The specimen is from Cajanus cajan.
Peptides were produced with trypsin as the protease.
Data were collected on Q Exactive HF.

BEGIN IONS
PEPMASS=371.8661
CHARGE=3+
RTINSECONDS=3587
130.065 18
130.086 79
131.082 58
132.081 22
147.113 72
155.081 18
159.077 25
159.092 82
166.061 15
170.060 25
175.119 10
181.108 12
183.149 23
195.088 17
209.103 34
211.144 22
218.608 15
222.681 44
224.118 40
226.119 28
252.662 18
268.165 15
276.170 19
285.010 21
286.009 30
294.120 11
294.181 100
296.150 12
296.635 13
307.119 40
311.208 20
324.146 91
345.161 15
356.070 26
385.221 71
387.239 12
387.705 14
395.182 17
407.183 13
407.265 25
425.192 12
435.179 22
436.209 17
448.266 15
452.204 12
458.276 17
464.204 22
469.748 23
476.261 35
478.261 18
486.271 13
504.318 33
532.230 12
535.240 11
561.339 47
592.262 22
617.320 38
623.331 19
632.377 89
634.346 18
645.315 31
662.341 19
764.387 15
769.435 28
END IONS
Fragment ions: 147.113: y1+ +K, 294.181: y2+ +F, 407.265: y3+ +L, 504.318: y4+ +P, 252.662: y4++, 561.339: y5+ +G, 632.377: y6+ +A, 769.435: y7+ +H, 385.221: y7++, 478.261: y8++ +W, 159.077: b2+ +GT, 130.086: y1-NH3+, 276.170: y2-H2O+, 469.748: y8-NH3++, 464.204: b4-H2O+, 535.240: b5-H2O+, 592.262: b6-H2O+, 296.635: b6-H2O++, 131.082: a2+, 155.081: internal-GP, 181.108: internal-HA-CO, 183.149: internal-PL-CO, 209.103: internal-HA, 211.144: internal-PL, 226.119: internal-AGP, 268.165: internal-GPL, 296.150: internal-WH-CO, 324.146: internal-WH, 395.182: internal-WHA, 407.183: internal-TWH-H2O, 425.192: internal-TWH, 452.204: internal-WHAG, 159.092: Imm-W
Sequence: GTWHAGPLFK [very strong, 99%]
Formula: C54H76N14O12
Calculated monoisotopic mass: 1112.5767 Da
Backbone bonds with an ion: 8 of 9
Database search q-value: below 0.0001
Organism: Cajanus cajan
Neutral mass: 1112.576 Da
Residues whose order the peaks leave open: G1-T2